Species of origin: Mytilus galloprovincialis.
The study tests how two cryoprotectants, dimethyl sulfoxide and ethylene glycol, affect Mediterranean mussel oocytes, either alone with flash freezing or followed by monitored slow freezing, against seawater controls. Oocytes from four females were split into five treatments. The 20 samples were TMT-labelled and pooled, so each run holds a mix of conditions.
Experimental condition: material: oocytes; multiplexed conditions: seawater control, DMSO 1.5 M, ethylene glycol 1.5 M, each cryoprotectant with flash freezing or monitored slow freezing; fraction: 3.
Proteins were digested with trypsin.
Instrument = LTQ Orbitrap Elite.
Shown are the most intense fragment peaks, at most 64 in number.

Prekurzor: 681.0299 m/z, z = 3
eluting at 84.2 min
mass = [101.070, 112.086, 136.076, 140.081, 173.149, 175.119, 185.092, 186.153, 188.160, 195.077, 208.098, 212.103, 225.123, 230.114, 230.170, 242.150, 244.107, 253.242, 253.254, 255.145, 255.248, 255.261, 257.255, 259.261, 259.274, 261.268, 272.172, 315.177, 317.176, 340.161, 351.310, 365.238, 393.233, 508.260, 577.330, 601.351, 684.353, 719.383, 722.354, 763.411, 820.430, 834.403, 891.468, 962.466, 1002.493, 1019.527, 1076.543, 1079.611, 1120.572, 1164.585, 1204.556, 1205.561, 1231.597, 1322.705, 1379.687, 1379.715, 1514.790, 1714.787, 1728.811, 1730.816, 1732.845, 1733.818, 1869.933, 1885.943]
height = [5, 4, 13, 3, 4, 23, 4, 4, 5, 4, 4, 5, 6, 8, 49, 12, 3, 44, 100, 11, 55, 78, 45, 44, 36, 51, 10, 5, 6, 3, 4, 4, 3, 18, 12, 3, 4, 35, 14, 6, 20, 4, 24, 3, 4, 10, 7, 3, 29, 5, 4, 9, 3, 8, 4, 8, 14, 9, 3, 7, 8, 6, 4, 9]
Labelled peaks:
230.170	tag ion
719.383	y6
175.119	y1
508.260	b2
722.354	b4
136.076	imm(Y)
255.145	y2-NH3
272.172	y2
1322.705	b7
1379.715	b8
101.070	imm(Q)
834.403	y7
112.086	imm(R-NH3)
365.238	a1
1079.611	b5
393.233	b1
962.466	y8
First choice: [+229.1629]-YDVDK[+229.1629]QDGYVQPR
Certainty: 99%
Formula: C85[13C]8H143N21[15N]2O28 | Calculated mass: 2040.0682 Da | Organism: Mytilus galloprovincialis | Measured neutral mass: 2040.068 Da